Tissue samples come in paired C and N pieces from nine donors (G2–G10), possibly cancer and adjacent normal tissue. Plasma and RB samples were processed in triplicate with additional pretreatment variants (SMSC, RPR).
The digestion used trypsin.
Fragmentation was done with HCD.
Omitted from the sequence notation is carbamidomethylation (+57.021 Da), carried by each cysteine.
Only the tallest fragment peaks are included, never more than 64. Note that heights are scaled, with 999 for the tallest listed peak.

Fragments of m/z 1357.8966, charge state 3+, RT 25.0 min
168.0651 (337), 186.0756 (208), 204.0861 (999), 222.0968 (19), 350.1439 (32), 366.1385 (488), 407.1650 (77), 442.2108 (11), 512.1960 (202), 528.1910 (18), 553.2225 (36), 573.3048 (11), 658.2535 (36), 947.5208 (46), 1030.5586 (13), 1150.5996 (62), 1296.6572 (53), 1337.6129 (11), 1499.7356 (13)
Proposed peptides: not identified
Neutral mass: 4070.668 Da